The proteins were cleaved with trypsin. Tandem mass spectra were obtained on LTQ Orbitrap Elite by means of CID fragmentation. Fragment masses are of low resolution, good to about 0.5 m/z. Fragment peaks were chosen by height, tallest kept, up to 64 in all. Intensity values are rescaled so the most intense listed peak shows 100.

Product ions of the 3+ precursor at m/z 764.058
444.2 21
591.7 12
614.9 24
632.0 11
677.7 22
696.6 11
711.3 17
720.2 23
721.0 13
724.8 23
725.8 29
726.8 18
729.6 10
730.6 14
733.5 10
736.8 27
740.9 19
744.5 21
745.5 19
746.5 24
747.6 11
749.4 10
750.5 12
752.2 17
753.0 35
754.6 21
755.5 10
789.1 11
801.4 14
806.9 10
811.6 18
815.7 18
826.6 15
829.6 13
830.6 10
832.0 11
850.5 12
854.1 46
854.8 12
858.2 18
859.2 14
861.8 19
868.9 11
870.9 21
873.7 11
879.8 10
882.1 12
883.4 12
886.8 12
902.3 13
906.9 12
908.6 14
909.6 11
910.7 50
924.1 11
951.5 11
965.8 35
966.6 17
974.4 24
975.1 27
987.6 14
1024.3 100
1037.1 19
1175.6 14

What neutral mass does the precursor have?
Evaluating 3 × (m/z − 1.00728) gives 2289.152 Da.

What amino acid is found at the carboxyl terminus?
Lysine, symbol K.

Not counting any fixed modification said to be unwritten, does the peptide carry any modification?
Negative.

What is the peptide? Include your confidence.
- DKVQISDFEIKNDNSLPEAK: almost certain, 99%

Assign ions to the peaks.
- 444.2: y4
- 987.6: y9
- 614.9: y11(2+)
- 753.0: y13(2+)
- 854.1: y15(2+)
- 910.7: y16(2+)
- 974.4: y17(2+)
- 1024.3: y18(2+)
- 1175.6: b10
- 924.1: b16(2+)
- 1037.1: b18(2+)

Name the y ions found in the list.
y4, y9, y11, y13, y15, y16, y17 and y18.

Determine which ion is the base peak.
Peak m/z 1024.3 -> y18(2+): the last 18 residues (VQISDFEIKNDNSLPEAK), charge 2+.

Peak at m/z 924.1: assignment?
What appears at m/z 924.1 is b16(2+), namely the first 16 residues (DKVQISDFEIKNDNSL), charge 2+.